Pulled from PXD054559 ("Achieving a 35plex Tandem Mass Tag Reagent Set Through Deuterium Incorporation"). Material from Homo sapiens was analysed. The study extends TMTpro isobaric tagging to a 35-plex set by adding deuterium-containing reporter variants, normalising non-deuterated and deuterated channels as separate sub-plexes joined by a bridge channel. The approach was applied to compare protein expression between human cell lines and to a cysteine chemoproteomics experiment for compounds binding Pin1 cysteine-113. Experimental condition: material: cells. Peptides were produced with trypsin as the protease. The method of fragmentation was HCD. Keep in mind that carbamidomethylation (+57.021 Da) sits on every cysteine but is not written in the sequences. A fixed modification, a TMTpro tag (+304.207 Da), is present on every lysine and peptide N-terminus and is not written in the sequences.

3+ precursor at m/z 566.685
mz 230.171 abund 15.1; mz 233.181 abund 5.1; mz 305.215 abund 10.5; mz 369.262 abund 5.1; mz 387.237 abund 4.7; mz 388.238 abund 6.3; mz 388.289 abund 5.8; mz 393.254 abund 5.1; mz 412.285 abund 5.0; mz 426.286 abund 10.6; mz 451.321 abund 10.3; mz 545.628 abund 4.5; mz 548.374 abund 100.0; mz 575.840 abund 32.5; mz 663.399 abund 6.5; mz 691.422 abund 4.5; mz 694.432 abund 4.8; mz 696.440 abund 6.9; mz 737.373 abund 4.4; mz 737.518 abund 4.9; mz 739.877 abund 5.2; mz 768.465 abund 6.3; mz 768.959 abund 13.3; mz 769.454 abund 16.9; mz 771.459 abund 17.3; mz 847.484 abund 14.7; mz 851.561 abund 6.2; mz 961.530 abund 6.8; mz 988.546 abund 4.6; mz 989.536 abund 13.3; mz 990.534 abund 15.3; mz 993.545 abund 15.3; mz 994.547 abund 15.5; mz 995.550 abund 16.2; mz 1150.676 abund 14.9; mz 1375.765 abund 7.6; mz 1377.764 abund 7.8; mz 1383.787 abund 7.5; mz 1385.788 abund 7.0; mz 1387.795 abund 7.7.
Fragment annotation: 451.321 y1 | 548.374 y2 | 663.399 y3 | 847.484 y5 | 961.530 y6 | 737.518 b1 | 369.262 b1++ | 851.561 b2 | 426.286 b2++ | 1150.676 b5 | 575.840 b5++ | 305.215 intact tag
Top hit: KNPSDPK
Match probability: 99%
Mods: only the fixed ones
Molecular formula: C57[13C]21H131N13[15N]6O21
Monoisotopic mass: 1697.0294 Da
Precursor neutral mass: 1697.033 Da